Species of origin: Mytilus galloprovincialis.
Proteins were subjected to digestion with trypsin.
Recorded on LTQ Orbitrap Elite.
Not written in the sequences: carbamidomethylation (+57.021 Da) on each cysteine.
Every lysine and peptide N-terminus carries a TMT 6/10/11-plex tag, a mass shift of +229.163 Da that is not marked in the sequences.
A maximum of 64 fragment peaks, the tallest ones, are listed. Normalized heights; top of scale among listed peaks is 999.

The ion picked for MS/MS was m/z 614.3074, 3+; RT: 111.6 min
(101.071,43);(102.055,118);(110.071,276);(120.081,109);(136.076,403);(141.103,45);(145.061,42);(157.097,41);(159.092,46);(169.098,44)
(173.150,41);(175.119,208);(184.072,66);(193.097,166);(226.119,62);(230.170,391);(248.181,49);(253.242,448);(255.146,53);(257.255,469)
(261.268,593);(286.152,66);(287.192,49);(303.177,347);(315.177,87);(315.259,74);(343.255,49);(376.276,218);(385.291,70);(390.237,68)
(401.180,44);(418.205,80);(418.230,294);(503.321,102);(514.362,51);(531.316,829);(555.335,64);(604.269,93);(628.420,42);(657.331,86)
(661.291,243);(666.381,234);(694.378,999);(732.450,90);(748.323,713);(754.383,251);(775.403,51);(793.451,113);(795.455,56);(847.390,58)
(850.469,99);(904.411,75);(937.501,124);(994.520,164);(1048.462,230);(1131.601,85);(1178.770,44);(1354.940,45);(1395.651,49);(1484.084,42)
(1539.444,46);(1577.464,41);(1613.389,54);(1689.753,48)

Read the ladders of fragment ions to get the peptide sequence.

For the precursor at m/z 614.3074 in charge state 3+, the neutral mass is 1839.900 Da.

The y series goes from the C-terminus, and its starting value is water plus a proton (19.018):
y1 175.119: +156.101 = R
y 303.177: +128.058 = a gap (could be Q, or A + G, in either order)
y 418.205: +115.028 = D
y 604.269: +186.064 = a gap (could be W, or A + D, or E + G, in either order)
y 661.291: +57.022 = G
y 748.323: +87.032 = S
y 847.390: +99.067 = V
y 904.411: +57.021 = G
y 1048.462: +144.051 = a gap (could be G + S, in either order)
MH+ minus the last y ion: 792.45 = a stretch of undetermined residues

b ladder as read from the N-terminus, with a proton (1.007) as the base:
b1 287.192: +286.185 = G with the terminal +229.16
b2 418.230: +131.038 = M
b3 531.316: +113.086 = L/I
b4 694.378: +163.062 = Y
b5 793.451: +99.073 = V
b6 850.469: +57.018 = G
b7 937.501: +87.032 = S
b8 994.520: +57.019 = G

These steps get as far as GMLYVGSGVSG[gap 186.064]D[gap 128.058]R, leaving the gaps open. L is written for L/I.

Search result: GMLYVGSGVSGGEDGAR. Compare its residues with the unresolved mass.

The gap of 186.064 is GE, calculated 186.064.
The gap of 128.058 is GA, calculated 128.059.
Calculated mass 1839.899 Da; observed 1839.900 Da.

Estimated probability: 0.99
Annotated peaks: 102.055 imm. E, 136.076 imm. Y, 145.061 int GS, 157.097 int VG, 175.119 y1, 230.170 cleaved tag, 286.152 y3-NH3, 287.192 b1, 303.177 y3, 390.237 a2, 401.180 y4-NH3, 418.205 y4, 418.230 b2, 503.321 a3, 531.316 b3, 604.269 y6, 661.291 y7, 666.381 a4, 694.378 b4, 748.323 y8, 793.451 b5, 847.390 y9, 850.469 b6, 904.411 y10, 937.501 b7, 994.520 b8, 1048.462 y12